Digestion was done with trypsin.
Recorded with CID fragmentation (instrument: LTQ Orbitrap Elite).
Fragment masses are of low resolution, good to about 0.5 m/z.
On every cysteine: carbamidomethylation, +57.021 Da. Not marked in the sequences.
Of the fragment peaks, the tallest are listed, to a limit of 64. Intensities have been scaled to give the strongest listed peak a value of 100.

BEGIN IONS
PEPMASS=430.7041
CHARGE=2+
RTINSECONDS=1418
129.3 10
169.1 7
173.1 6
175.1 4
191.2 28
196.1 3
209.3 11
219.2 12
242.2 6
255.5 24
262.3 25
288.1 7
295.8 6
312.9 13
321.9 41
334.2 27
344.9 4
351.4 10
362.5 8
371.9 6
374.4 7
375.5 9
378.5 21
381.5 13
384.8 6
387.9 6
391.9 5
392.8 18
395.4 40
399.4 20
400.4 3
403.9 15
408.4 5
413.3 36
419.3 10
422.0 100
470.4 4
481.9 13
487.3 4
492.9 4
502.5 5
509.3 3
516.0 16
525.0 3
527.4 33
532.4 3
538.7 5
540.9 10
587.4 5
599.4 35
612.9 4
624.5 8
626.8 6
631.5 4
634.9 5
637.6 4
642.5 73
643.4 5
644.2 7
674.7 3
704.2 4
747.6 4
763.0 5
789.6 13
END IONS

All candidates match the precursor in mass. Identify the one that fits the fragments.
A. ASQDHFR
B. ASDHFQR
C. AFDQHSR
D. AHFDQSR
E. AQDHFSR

Answer: C, AFDQHSR.

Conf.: very high
Assignments: a(2) at 191.2; b(2) at 219.2; y(2) at 262.3; y(5)-H2O(2+) at 312.9; y(5)(2+) at 321.9; b(3) at 334.2; y(6)(2+) at 395.4; y(3) at 399.4; y(3) 13C at 400.4; precursor-H2O(2+) at 422.0; y(4) at 527.4; b(5) at 599.4; y(5)-H2O at 624.5; y(5) at 642.5; y(5) 13C at 643.4; y(6) at 789.6